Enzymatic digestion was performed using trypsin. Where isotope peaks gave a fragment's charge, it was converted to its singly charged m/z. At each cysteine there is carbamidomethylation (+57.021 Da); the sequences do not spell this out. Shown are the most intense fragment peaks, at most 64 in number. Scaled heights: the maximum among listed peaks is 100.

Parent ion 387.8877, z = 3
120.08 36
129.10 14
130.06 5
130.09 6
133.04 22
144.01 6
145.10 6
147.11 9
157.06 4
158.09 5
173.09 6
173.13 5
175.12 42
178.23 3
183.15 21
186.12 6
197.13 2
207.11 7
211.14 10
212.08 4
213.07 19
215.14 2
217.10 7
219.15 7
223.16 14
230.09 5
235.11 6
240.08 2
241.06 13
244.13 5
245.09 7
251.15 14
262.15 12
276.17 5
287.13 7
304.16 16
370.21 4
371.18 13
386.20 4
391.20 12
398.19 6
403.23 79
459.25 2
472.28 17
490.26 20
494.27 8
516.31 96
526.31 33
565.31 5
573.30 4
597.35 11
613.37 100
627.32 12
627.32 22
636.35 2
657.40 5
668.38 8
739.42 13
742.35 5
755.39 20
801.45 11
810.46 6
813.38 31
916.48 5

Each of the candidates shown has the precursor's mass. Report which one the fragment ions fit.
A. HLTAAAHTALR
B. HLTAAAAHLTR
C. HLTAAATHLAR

B - HLTAAAAHLTR.

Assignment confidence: 0.99
Marked peaks: 158.09 -> y1-NH3, 175.12 -> y1, 186.12 -> y3-H2O++, 223.16 -> a2, 244.13 -> internal TAA, 251.15 -> b2, 276.17 -> y2, 370.21 -> y7++, 494.27 -> b5, 526.31 -> y4, 565.31 -> b6, 597.35 -> y5, 636.35 -> b7, 668.38 -> y6, 739.42 -> y7, 810.46 -> y8